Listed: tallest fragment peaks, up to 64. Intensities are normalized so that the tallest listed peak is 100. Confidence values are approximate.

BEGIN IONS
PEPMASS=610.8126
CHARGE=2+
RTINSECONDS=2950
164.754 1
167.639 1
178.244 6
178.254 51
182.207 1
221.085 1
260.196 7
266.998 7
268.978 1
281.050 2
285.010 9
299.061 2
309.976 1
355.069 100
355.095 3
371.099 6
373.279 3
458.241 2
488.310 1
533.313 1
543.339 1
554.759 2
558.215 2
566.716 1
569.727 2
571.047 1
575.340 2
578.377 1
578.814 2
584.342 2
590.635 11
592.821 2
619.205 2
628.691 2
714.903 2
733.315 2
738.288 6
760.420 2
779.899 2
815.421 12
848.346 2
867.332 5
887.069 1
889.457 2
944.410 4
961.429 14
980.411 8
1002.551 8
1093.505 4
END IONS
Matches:
1. AM[Oxidation]LENASDIKL, probability 99%
Mods: oxidation on M2
Error: -1.0 ppm
Intensity explained: 16%
Source protein: ATP-binding cassette sub-family F member 1 (ABCF1, Q8NE71)
Precursor neutral mass: 1219.611 Da
Interpreted peaks: y2 260.196, y3 373.279, y4 488.310, b5-NH3 558.215, y5 575.340, prec-CH4SO++ 578.814, b7 733.315, y7 760.420, b8 848.346, y8 889.457, b9-NH3 944.410, b9 961.429, y9 1002.551

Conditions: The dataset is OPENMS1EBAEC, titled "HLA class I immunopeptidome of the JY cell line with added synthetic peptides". Sample origin: Homo sapiens. The peptides were measured without protease digestion. Fragmentation technique: CID.